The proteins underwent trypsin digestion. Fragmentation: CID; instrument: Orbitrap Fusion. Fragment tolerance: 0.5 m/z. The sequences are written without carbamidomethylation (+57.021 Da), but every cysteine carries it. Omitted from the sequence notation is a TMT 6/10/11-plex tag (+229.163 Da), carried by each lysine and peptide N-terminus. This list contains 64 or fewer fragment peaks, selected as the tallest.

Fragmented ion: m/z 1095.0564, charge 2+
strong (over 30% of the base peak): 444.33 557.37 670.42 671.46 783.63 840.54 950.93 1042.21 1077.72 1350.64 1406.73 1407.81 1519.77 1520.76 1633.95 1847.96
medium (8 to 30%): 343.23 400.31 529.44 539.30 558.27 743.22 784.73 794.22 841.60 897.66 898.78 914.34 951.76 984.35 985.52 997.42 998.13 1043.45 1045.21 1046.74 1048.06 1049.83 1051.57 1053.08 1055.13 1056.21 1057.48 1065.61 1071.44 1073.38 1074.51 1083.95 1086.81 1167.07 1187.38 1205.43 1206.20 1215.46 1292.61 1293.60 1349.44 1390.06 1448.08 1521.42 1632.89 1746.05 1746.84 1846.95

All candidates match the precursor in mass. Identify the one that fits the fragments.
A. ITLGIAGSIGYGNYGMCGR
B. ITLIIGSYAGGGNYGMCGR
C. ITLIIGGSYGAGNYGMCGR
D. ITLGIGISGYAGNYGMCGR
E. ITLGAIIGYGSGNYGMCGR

C = ITLIIGGSYGAGNYGMCGR.

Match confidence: confident, 99%
Explained peaks: 343.23 is b(1), 444.33 is b(2), 529.44 is a(3), 539.30 is b(3)-H2O, 557.37 is b(3), 558.27 is b(3) M+1, 670.42 is b(4), 671.46 is b(4) M+1, 743.22 is y(6), 783.63 is b(5), 784.73 is b(5) M+1, 840.54 is b(6), 841.60 is b(6) M+1, 897.66 is b(7), 898.78 is b(7) M+1, 914.34 is y(8), 1042.21 is y(10), 1205.43 is y(11), 1292.61 is y(12), 1349.44 is y(13), 1406.73 is y(14), 1407.81 is y(14) M+1, 1519.77 is y(15), 1632.89 is y(16), 1846.95 is y(18)